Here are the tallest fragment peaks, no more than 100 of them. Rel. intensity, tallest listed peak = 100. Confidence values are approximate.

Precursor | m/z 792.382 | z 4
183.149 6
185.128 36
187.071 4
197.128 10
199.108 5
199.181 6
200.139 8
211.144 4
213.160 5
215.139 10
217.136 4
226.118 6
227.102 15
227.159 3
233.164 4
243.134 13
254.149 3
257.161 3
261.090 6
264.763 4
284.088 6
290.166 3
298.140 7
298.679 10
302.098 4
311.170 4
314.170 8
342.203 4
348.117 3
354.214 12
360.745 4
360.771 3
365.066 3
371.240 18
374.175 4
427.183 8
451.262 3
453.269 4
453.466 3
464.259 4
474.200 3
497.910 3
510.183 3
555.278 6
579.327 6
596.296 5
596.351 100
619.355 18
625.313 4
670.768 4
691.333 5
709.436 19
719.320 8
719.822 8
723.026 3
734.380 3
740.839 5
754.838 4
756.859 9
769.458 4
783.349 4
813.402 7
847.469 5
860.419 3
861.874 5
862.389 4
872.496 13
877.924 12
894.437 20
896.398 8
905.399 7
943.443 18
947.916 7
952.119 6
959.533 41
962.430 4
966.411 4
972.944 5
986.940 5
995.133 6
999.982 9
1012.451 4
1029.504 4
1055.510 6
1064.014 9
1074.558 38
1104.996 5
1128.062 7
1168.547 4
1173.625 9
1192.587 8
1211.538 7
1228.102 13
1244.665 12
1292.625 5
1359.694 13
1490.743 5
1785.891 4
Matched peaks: internal IP-CO (183.149), b2 (185.128), internal EG (187.071), internal PV (197.128), internal PE-CO (199.108), internal IP (211.144), internal LE-CO (215.139), internal PQ (226.118), internal PE (227.102), internal LE (243.134), y2-NH3 (257.161), internal ME (261.090), internal EGD-H2O (284.088), y5-NH3^2 (290.166), internal PEA (298.140), y5^2 (298.679), internal EGD (302.098), b3 (314.170), y3-NH3 (354.214), y3 (371.240), internal IME (374.175), internal PEAE (427.183), internal PEAEK (555.278), y5-NH3 (579.327), y5 (596.351), y12^2 (691.333), y6 (709.436), y13^2 (756.859), b8 (783.349), y14^2 (813.402), y7 (872.496), y15^2 (877.924), y23^3 (894.437), y16^2 (943.443), y8 (959.533), y17^2 (999.982), y18-NH3^2 (1055.510), y18^2 (1064.014), y9 (1074.558), y19^2 (1128.062), b11 (1168.547), y10 (1173.625), y20^2 (1192.587), y21^2 (1228.102), y11 (1244.665), y22^2 (1292.625)
Candidates, best first: {"ALEGDPEAEKQIMELMDAVDSYIPQPVR plus a sodium ion in place of a proton (+21.982 Da), site not determined": "90%"}
Protein match: Elongation factor Tu (tuf, Q8KAH0)
Position in protein: 177-204
Taxon: Chlorobaculum tepidum

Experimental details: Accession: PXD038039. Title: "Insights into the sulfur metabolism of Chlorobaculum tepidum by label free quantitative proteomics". The sample originates from Chlorobaculum tepidum TLS. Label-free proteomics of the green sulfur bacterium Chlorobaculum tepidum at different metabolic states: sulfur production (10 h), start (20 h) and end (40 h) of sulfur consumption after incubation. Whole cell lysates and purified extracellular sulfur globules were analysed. Recorded for this sample: material: whole cell lysate; time: 20 hours post incubation. The protease used was trypsin. Fragmentation technique: HCD.